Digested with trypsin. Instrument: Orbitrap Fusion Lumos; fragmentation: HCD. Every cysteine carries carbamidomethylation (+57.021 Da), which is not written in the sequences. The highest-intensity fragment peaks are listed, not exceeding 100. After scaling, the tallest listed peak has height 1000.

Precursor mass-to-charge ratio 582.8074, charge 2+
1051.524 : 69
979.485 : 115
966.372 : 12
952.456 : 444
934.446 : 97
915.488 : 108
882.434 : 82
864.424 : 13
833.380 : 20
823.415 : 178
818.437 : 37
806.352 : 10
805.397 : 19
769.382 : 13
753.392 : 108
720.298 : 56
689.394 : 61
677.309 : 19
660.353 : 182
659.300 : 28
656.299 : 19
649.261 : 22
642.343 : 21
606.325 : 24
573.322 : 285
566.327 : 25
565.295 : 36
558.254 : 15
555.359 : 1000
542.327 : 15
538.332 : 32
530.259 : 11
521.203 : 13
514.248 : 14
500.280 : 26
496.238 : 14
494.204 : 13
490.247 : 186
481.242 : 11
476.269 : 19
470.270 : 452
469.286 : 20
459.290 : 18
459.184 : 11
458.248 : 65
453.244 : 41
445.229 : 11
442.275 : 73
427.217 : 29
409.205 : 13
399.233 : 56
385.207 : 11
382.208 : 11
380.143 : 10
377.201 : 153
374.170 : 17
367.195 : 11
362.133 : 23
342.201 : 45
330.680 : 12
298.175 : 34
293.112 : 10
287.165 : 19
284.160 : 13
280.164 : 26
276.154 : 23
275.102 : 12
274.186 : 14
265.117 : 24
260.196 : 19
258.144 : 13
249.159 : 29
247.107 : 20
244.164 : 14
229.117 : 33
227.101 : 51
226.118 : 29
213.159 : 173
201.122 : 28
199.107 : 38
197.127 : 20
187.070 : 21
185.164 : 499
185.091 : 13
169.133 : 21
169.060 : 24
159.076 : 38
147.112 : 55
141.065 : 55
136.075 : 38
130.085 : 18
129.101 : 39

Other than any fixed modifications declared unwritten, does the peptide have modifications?
The answer is no.

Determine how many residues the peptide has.
The peptide is 10 residues long.

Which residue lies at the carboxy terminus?
Lysine [K].

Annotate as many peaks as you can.
147.112 is y1 +K | 276.154 is y2 +E | 377.201 is y3 +T | 476.269 is y4 +V | 573.322 is y5 +P | 287.165 is y5^2 | 660.353 is y6 +S | 330.680 is y6^2 | 823.415 is y7 +Y | 952.456 is y8 +E | 1051.524 is y9 +V | 213.159 is b2 +LV | 342.201 is b3 +E | 129.101 is y1-H2O | 130.085 is y1-NH3 | 258.144 is y2-H2O | 642.343 is y6-H2O | 805.397 is y7-H2O | 934.446 is y8-H2O | 185.164 is a2 | 280.164 is internal-PVT-H2O | 284.160 is internal-SPV | 298.175 is internal-PVT | 362.133 is internal-EYS-H2O | 380.143 is internal-EYS | 385.207 is internal-SPVT | 427.217 is internal-PVTE | 136.075 is Y immonium

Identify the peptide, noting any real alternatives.
LVEYSPVTEK - almost certain, 99%

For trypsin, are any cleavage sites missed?
Missed cleavages: none.

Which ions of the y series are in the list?
y1, y2, y3, y4, y5, y6, y7, y8 and y9.